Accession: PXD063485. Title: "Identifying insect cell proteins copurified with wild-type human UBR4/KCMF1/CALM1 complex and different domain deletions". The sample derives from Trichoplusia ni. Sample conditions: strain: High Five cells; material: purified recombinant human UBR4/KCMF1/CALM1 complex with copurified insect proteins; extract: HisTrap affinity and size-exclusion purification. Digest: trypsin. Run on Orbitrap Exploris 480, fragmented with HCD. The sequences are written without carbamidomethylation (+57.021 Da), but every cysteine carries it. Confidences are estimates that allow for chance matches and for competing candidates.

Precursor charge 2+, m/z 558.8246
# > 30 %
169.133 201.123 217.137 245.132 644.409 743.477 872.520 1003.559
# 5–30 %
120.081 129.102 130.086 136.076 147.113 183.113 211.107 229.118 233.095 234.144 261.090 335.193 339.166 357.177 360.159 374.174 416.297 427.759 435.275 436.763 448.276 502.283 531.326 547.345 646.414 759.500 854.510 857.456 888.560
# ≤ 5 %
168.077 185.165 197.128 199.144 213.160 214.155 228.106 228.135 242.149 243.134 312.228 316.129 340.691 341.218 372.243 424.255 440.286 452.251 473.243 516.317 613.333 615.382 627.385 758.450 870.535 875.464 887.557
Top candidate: LMEVLDRIK (prob. 0.99)
Elemental formula: C49H89N13O14S
Precursor error: -2.3 ppm
Matched intensity: 66%
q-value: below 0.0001
Species: Trichoplusia ni
Measured neutral mass: 1115.635 Da
Stretches of unproven order: none
Fragment ions:
mz,ion
129.10,y1-H2O+
130.09,y1-NH3+
147.11,y1+
185.17,internal-VL-CO
201.12,internal-EV-CO
211.11,internal-EV-H2O
213.16,internal-VL
217.14,a2+
229.12,internal-EV
233.10,internal-ME-CO
245.13,b2+
261.09,internal-ME
360.16,internal-MEV
372.24,y6++
374.17,b3+
416.30,y3+
427.76,y7-H2O++
436.76,y7++
473.24,b4+
502.28,y8++
531.33,y4+
627.39,y5-NH3+
644.41,y5+
743.48,y6+
854.51,y7-H2O+
857.46,b7+
872.52,y7+
1003.56,y8+